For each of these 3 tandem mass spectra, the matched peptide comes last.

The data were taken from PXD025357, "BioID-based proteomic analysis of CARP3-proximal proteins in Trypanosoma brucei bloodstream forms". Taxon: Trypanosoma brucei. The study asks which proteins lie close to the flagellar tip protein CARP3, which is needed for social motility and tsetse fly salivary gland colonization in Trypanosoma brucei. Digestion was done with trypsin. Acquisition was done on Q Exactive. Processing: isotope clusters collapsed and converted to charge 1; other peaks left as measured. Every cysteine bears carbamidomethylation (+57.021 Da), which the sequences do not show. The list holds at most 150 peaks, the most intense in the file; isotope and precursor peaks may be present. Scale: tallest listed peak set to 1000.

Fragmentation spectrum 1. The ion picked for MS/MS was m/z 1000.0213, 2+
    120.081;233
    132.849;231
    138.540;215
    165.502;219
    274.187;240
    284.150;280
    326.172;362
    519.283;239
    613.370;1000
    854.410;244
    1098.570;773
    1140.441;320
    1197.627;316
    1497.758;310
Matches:
  FDTPDLLVLQEDPLEVR 0.90
Fragment ions: 274.187: y2, 613.370: y5, 1098.570: y9, 1197.627: y10, 326.172: internal PDL, 120.081: imm(F)

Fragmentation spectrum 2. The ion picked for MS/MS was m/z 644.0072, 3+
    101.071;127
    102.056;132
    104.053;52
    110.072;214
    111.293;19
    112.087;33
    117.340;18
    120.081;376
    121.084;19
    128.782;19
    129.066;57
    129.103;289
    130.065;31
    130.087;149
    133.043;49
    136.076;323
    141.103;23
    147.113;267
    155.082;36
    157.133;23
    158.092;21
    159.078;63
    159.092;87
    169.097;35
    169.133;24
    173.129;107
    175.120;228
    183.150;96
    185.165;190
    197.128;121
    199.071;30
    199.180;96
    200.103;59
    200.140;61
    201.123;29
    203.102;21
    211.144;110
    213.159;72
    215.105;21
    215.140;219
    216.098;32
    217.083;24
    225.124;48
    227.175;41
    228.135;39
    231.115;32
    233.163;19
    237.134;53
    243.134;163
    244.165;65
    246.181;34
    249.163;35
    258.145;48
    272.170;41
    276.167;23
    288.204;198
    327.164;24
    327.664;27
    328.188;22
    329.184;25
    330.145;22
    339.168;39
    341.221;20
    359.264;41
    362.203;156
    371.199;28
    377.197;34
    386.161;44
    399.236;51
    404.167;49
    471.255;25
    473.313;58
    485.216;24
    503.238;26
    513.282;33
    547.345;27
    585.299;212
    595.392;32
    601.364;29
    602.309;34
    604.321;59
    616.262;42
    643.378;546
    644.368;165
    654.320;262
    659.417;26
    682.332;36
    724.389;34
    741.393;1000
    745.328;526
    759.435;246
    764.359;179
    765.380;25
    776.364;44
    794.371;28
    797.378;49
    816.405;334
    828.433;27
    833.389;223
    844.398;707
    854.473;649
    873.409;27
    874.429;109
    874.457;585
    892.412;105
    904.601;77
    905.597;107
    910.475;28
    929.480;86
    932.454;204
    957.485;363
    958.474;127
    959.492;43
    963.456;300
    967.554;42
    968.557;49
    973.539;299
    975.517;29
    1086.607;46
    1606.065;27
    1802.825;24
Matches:
  RLEGECVLVDSAQNLVK 0.99
Fragment ions: 147.113: y1, 246.181: y2, 359.264: y3, 473.313: y4, 601.364: y5, 759.435: y7, 874.457: y8, 973.539: y9, 1086.607: y10, 399.236: b3, 585.299: b5, 745.328: b6, 844.398: b7, 957.485: b8, 129.103: y1-H2O, 130.087: y1-NH3, 328.188: y6-NH3(2+), 816.405: a7, 929.480: a8, 101.071: imm(Q), 102.056: imm(E), 112.087: imm(R-NH3), 133.043: imm(C(cam))

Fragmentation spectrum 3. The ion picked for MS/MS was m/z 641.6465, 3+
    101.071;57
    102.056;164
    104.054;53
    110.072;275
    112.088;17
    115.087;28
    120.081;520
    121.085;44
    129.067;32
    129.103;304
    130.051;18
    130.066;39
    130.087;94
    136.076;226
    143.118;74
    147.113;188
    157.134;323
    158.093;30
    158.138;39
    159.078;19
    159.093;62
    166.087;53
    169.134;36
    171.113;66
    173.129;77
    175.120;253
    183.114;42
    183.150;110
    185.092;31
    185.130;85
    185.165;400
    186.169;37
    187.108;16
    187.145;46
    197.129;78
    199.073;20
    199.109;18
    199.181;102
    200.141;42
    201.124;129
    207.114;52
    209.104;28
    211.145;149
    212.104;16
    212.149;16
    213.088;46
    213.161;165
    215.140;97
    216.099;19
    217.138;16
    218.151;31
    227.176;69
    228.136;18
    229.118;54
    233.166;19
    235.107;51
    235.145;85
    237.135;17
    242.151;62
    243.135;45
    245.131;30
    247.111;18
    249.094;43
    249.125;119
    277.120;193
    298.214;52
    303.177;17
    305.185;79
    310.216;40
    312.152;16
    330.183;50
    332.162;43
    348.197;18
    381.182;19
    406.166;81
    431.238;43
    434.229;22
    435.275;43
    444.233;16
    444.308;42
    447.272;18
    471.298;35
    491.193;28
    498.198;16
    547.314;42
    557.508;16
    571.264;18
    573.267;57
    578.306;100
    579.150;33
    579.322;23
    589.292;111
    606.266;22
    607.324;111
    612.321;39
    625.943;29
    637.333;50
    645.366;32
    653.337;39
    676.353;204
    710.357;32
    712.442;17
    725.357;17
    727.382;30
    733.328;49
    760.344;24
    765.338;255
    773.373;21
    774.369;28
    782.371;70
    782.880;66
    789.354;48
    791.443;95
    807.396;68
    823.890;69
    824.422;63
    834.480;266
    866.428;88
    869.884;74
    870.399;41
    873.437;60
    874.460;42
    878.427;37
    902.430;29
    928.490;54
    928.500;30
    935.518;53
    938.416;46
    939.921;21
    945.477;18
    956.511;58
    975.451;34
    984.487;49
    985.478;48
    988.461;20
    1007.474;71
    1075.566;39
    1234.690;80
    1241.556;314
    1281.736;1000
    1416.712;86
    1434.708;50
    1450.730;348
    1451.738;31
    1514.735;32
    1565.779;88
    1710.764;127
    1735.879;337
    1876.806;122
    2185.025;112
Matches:
  IVM(ox)EETEFHLMLESAK 0.99
Fragment ions: 147.113: y1, 218.151: y2, 305.185: y3, 434.229: y4, 547.314: y5, 791.443: y7, 928.490: y8, 1075.566: y9, 653.337: y11(2+), 1434.708: y12, 782.371: y13(2+), 1710.764: y14, 213.161: b2, 129.103: y1-H2O, 130.087: y1-NH3, 200.141: y2-H2O, 201.124: y2-NH3, 209.104: y4-NH3(2+), 1416.712: y12-H2O, 773.373: y13-H2O(2+), 185.165: a2, 102.056: imm(E), 104.054: imm(M), 110.072: imm(H), 120.081: imm(F), 121.085: imm(F) isotope, 186.169: a2 isotope